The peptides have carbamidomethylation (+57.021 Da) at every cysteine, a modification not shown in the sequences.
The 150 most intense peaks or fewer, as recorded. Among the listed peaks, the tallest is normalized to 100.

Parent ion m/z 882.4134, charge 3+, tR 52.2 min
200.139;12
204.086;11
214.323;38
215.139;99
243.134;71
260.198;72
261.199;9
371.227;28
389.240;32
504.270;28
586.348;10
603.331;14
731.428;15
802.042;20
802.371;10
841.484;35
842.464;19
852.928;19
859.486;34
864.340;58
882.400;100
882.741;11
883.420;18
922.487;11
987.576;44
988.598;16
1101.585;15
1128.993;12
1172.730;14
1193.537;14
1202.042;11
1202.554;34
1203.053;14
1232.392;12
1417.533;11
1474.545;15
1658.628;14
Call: LESQ[Deamidated]EDTHGDDMDALKQKVDELK (confidence 0.80)
Measured neutral mass: 2644.218 Da
Fragment matches:
  215.14 a2
  243.13 b2
  260.20 y2
  261.20 y2 13C
  371.23 y3-H2O
  389.24 y3
  504.27 y4
  586.35 y10^2
  603.33 y5
  731.43 y6
  841.48 y7-H2O
  842.46 y7-NH3
  852.93 y15^2
  859.49 y7
  987.58 y8
  1128.99 b20^2
  1193.54 b21^2
  1202.04 y21^2
  1474.55 b13
  1658.63 b15

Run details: Sampled organism(s): Dreissena polymorpha. Proteolytic enzyme: trypsin. The mass spectrometer was Q Exactive HF.